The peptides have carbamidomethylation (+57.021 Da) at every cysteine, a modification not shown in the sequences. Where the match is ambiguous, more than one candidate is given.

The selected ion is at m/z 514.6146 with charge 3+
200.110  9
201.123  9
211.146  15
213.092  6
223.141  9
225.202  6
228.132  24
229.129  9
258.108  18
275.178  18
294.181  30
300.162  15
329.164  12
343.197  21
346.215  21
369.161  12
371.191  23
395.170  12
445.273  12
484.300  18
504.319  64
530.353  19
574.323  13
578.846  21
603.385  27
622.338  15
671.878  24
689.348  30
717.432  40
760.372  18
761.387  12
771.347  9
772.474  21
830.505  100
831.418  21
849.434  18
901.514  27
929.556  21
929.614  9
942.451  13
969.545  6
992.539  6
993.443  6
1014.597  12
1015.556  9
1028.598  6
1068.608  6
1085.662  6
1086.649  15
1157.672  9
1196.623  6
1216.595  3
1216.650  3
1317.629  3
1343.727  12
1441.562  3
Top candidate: LADAIVQAADEVAAGK
Posterior probability: 90%
Other candidates: none found
PTMs: none
Elemental formula: C66H112N18O24
Calculated monoisotopic mass: 1540.8097 Da
Bond coverage: 7 of 15
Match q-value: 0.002
Fragment assignments: y5²⁺ at 223.141, a4 at 343.197, y4 at 346.215, b4 at 371.191, y5 at 445.273, y6 at 574.323, y7 at 689.348, y8 at 760.372, y9 at 831.418, y10-NH3 at 942.451, b12 at 1196.623

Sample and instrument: The sample analysed here came from Oncorhynchus mykiss. Sample details: material: posterior intestinal mucosa; treatment: Yersinia ruckeri biotype 1 (CSF007-82) bath exposure; time: 3 days post exposure; extract: FASP tryptic digest. Enzyme used for proteolysis: trypsin. The spectra were recorded on TripleTOF 5600.